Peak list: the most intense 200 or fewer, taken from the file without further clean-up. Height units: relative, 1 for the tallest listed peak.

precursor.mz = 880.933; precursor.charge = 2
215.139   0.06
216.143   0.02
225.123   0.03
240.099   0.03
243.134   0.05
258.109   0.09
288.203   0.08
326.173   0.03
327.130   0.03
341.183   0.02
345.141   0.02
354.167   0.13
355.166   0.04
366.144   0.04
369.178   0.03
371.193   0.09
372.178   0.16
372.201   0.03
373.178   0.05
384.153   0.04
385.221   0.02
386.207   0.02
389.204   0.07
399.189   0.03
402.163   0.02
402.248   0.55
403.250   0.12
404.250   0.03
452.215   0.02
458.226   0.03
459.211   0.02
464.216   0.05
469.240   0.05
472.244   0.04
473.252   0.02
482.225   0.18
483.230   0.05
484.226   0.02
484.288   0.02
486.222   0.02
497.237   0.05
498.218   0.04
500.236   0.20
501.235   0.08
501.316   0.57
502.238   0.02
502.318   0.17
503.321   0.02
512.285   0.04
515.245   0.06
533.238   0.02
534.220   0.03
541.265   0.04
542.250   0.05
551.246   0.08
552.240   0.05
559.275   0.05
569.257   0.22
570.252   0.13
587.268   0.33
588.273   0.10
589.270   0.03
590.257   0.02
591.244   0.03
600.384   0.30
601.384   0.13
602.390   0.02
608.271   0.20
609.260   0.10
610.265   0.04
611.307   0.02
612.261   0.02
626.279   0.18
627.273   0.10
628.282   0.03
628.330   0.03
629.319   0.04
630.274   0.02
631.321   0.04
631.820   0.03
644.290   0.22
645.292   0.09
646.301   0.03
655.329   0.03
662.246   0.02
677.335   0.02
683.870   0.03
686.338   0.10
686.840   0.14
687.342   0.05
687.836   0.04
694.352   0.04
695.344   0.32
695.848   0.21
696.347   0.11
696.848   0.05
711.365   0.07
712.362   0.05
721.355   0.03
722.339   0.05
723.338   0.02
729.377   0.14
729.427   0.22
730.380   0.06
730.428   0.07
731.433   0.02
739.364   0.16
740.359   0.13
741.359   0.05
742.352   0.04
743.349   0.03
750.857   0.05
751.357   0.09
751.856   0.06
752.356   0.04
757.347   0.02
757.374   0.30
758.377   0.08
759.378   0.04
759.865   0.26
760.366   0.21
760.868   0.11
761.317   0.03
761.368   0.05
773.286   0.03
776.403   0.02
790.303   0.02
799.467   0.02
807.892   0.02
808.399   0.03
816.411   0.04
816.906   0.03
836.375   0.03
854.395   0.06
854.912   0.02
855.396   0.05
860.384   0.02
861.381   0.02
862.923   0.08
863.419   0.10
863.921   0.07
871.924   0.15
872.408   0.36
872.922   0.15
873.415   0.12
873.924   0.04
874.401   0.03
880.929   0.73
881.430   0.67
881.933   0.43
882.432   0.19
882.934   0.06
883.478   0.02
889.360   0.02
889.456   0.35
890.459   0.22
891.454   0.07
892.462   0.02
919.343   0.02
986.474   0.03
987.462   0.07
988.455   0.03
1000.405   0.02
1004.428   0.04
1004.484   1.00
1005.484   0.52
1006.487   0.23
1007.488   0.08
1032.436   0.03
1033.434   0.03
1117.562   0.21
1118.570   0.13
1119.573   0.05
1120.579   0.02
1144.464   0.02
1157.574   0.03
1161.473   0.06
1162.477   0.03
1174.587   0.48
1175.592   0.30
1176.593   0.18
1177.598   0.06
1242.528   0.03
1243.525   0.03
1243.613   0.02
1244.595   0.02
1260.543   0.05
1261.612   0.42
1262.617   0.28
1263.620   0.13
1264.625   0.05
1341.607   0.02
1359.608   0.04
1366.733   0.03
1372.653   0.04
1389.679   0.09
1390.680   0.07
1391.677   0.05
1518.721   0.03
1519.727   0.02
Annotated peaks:
ion	m/z
y8	1004.484
parent²⁺	880.929
parent²⁺ M+1	881.430
y4	501.316
y3	402.248
y8 M+1	1005.484
y10	1174.587
parent²⁺ M+2	881.933
y11	1261.612
b8	872.408
y7	889.456
b5	587.268
y12²⁺	695.344
y10 M+1	1175.592
b7	757.374
y5	600.384
y11 M+1	1262.617
y13²⁺	759.865
y8 M+2	1006.487
b5-H2O	569.257
b6	644.290
y6	729.427
y7 M+1	890.459
y13²⁺ M+1	760.366
y12²⁺ M+1	695.848
y9	1117.562
b4	500.236
parent²⁺ M+3	882.432
b4-H2O	482.225
b6-H2O	626.279
y10 M+2	1176.593
y4 M+1	502.318
b7-H2O	739.364
b3	372.178
parent-H2O²⁺	871.924
a7	729.377
y12-H2O²⁺ M+1	686.840
y9 M+1	1118.570
y11 M+2	1263.620
y5 M+1	601.384
b3-H2O	354.167
b8 M+1	873.415
y3 M+1	403.250
y12²⁺ M+2	696.347
y13²⁺ M+2	760.868
y12-H2O²⁺	686.338
b5 M+1	588.273
y13-NH3²⁺	751.357
y12	1389.679
int. LEQ	371.193
b6 M+1	645.292
int. EQ	258.109
b7 M+1	758.377
y8 M+3	1007.488
y2	288.203
b4 M+1	501.235
y7 M+2	891.454
y6 M+1	730.428
y12 M+1	1390.680
y8-NH3	987.462
y10 M+3	1177.598
b8-H2O	854.395
a7 M+1	730.380
y13-NH3²⁺ M+1	751.856
a2	215.139
b10	1161.473
b3 M+1	373.178
y11 M+3	1264.625
a5	559.275
y12²⁺ M+3	696.848
b2	243.134
b4-H2O M+1	483.230
y12 M+2	1391.677
b11	1260.543
y9 M+2	1119.573
b8-H2O M+1	855.396
y13-H2O²⁺	750.857
y12-H2O²⁺ M+2	687.342
y13²⁺ M+3	761.368
a4	472.244
b12	1359.608
y12-NH3	1372.653
y11²⁺	631.321
y13-NH3²⁺ M+2	752.356
y14²⁺	816.411
b7 M+2	759.378
y13	1518.721
b2-H2O	225.123
b9	1032.436
y3 M+2	404.250
b6 M+2	646.301
int. LEQS	458.226
y14-NH3²⁺ M+1	808.399
b11-H2O	1242.528
int. EQS-H2O	327.130
int. EQ-H2O	240.099
y10-NH3	1157.574
b9 M+1	1033.434
y11²⁺ M+1	631.820
y8-H2O	986.474
b10 M+1	1162.477
y14²⁺ M+1	816.906
b11-H2O M+1	1243.525
y4-NH3	484.288
y4 M+2	503.321
y14-NH3²⁺	807.892
y7 M+3	892.462
b4 M+2	502.238
a4 M+1	473.252
int. EQS	345.141
y6 M+2	731.433
int. QSGI	386.207
int. EQSG	402.163
a2 M+1	216.143
y3-NH3	385.221
y13 M+1	1519.727
y5 M+2	602.390
y11-NH3	1244.595
y9 M+3	1120.579
y11-H2O	1243.613
b12-H2O	1341.607
Best match: ELEQSGIDC(+57.02)EVVNLR (confidence 0.99)
PTMs: carbamidomethylation on C9 | Chemical formula: C72H121N21O28S | Theoretical neutral mass: 1759.8411 Da | Matched intensity: 83% | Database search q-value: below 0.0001 | Neutral mass: 1759.851 Da

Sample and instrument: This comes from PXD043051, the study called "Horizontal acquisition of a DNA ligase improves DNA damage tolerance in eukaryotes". Sampled organism(s): Adineta vaga. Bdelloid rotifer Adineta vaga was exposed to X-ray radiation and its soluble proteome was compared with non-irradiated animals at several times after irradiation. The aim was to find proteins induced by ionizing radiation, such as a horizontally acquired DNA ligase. Recorded for this sample: material: whole animal soluble protein extract. The peptides come from proteins digested with trypsin. The instrument in this experiment was timsTOF Pro.